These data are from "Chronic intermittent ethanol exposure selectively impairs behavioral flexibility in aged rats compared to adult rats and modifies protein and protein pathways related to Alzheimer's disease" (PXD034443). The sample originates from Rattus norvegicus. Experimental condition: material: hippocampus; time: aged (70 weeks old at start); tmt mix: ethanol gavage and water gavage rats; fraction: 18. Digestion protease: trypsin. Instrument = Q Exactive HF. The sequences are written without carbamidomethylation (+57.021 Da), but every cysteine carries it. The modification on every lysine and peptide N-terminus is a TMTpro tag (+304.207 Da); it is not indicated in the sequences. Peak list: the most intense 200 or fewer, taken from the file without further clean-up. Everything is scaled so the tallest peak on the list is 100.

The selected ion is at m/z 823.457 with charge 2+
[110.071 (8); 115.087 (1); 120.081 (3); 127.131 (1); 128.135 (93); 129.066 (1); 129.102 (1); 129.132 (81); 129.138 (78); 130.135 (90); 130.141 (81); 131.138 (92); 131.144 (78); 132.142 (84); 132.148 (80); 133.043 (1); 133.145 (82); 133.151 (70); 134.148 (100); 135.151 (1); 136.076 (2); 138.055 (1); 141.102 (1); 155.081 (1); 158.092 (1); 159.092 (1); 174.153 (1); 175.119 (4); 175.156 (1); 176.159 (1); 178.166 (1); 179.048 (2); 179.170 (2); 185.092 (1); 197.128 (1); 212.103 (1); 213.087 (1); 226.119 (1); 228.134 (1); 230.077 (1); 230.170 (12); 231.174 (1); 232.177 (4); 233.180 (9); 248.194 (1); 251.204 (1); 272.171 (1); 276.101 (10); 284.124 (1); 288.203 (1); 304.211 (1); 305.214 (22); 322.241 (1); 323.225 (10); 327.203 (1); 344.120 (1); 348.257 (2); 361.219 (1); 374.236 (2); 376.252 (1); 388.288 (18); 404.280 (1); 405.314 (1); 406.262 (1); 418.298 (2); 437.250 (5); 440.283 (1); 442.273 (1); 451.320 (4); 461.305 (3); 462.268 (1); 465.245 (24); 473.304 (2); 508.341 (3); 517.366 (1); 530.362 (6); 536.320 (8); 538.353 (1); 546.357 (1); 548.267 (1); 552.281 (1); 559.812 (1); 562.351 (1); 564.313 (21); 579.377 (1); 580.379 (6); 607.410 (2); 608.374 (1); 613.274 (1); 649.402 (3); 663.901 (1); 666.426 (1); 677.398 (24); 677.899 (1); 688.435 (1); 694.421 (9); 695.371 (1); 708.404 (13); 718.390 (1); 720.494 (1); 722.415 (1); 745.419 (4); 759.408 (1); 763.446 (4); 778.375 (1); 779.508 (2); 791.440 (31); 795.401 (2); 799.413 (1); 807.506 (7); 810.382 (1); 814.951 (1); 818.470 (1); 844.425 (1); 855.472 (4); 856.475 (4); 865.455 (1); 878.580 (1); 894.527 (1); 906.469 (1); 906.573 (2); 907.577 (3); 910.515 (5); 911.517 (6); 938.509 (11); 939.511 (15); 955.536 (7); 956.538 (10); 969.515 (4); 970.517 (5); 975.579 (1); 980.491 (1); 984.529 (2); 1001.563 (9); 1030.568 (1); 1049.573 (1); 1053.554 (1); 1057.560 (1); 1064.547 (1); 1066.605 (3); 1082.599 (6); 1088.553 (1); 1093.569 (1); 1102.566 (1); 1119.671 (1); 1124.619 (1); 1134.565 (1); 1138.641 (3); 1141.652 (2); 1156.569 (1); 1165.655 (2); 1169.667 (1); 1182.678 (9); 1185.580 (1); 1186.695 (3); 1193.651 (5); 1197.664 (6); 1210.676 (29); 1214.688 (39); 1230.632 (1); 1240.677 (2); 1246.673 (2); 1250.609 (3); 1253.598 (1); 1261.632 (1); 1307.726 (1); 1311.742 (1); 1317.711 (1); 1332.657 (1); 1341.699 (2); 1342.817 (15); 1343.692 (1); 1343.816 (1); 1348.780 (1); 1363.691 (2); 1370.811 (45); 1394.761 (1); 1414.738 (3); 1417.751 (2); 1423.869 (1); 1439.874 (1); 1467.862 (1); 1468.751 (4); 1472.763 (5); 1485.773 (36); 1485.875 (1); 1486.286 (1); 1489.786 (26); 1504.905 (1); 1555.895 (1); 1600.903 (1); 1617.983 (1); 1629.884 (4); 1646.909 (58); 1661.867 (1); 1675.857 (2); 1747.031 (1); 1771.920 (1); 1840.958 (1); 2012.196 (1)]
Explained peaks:
179.048: y_1+
276.101: y_2+
708.404: y_3+
855.472: y_4+
969.515: y_5+
1082.599: y_6+
465.245: b_1+
564.313: b_2+
677.398: b_3+
791.440: b_4+
938.509: b_5+
1370.811: b_6+
1467.862: b_7+
437.250: a_1+
536.320: a_2+
649.402: a_3+
763.446: a_4+
910.515: a_5+
1342.817: a_6+
1439.874: a_7+
327.203: int VLN
694.421: int NFK
807.506: int LNFK
120.081: Imm-F
133.043: Imm-C(cam)
305.214: tag ion
127.131: reporter
128.135: reporter
129.132: reporter
129.138: reporter
130.135: reporter
130.141: reporter
131.138: reporter
131.144: reporter
132.142: reporter
132.148: reporter
133.145: reporter
133.151: reporter
134.148: reporter
135.151: reporter
856.475: y_4+ M+1
1343.816: a_6+ M+1
Best candidate: CVLNFKPC
Confidence: 99%
Mods: only the fixed ones
Chemical formula: C61[13C]14H122N14[15N]4O18S2
Cleavages seen: 7 of 7
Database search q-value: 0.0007
Protein: Oxysterol-binding protein-related protein 1 (Osbpl1a, Q8K4M9)
Position in protein: 739-746
Termini: one end was not made by the enzyme
Residues whose order the peaks leave open: none